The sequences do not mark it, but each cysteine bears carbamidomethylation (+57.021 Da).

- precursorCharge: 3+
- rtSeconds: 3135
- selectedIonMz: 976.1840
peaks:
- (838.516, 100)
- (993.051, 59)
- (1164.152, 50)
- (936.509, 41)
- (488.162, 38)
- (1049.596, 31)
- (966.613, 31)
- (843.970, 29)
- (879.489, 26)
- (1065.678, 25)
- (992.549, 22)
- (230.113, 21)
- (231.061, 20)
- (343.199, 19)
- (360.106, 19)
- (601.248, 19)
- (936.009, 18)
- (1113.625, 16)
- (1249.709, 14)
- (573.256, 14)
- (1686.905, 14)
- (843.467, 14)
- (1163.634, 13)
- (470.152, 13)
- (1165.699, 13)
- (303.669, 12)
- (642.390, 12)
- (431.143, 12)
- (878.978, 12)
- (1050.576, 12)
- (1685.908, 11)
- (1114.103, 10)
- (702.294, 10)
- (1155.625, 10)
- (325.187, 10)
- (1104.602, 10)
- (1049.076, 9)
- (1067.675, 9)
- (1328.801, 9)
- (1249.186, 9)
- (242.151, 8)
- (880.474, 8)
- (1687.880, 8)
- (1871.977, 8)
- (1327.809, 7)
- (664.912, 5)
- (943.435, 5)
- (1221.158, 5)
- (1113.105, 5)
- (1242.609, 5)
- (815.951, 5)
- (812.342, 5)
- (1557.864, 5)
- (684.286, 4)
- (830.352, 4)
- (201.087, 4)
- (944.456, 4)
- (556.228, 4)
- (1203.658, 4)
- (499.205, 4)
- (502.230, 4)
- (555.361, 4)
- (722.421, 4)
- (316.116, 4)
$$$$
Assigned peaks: [(555.36, "y5"), (642.39, "y6"), (838.52, "y8"), (966.61, "y9"), (1065.68, "y10"), (1327.81, "y12"), (1557.86, "y14"), (1685.91, "y16"), (843.47, "y16(2+)"), (878.98, "y17(2+)"), (936.01, "y18(2+)"), (992.55, "y19(2+)"), (1049.08, "y20(2+)"), (1113.11, "y21(2+)"), (1163.63, "y22(2+)"), (231.06, "b2"), (360.11, "b3"), (431.14, "b4"), (488.16, "b5"), (601.25, "b6"), (702.29, "b7"), (830.35, "b8"), (943.44, "b9"), (1104.60, "y21-NH3(2+)"), (470.15, "b5-H2O"), (684.29, "b7-H2O"), (812.34, "b8-H2O"), (201.09, "int(EA)"), (230.11, "int(TQ)"), (242.15, "int(QI)"), (316.12, "int(DEA)"), (325.19, "int(ITQ-H2O)"), (343.20, "int(ITQ)"), (1328.80, "y12 M+1"), (1686.91, "y16 M+1")]
Likeliest peptide: DDEAGITQILNAGADDYVVKPVSGPILR
Probability: 99%
Mods: none | Monoisotopic mass: 2925.5084 Da | Mass error: +7.4 ppm | Explained intensity: 56% | Residues the ladder does not order: G13-A14, Y17-V18, P21-V22, G24-R28

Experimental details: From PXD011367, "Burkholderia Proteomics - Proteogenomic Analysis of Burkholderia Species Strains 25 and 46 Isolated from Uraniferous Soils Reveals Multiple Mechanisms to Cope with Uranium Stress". Sample from Burkholderia sp. H5.7(2011). Sample conditions: strain: SRS-46; genome: SAMN08567954; material: cells; treatment: untreated (no uranium); dose: 0 µM uranium; time: 1 day; medium: 4 M medium with 0.04% yeast extract. Peptides were generated by digestion with trypsin. The measurements were made on Q Exactive.